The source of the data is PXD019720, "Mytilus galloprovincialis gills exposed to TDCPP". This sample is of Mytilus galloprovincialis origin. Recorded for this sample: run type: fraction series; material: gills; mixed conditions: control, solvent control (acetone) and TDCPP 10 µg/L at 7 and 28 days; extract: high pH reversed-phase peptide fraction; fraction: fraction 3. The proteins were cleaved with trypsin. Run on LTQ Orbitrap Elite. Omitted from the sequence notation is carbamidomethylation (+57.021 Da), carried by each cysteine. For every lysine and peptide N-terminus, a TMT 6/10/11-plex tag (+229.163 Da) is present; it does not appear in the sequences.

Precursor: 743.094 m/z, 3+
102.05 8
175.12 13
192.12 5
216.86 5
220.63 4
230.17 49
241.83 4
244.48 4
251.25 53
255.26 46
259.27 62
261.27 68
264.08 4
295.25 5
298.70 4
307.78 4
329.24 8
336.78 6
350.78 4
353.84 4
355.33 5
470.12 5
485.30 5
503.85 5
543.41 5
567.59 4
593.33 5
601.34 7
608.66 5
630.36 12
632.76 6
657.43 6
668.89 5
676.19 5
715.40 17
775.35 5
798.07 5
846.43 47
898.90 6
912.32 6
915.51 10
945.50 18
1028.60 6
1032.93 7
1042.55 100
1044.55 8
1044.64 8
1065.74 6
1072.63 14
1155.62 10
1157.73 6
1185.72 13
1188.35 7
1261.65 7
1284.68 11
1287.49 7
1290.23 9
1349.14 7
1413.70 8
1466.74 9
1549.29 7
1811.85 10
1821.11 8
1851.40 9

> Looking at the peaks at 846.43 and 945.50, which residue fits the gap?
Delta = 99.07; match: valine (V) (residue mass 99.07).

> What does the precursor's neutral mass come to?
2226.260 Da, i.e. (m/z − 1.00728) × 3.

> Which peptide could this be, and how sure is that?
{"VKQEEIPVSEGAEVVR": "very strong, 99%"}

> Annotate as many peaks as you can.
m/z 1042.55: y10
m/z 230.17: intact tag
m/z 846.43: y8
m/z 945.50: y9
m/z 1072.63: b5
m/z 1185.72: b6
m/z 175.12: y1
m/z 630.36: y6
m/z 1284.68: y12
m/z 1155.62: y11
m/z 102.05: immonium E
m/z 1044.64: a5
m/z 329.24: b1
m/z 1413.70: y13
m/z 1157.73: a6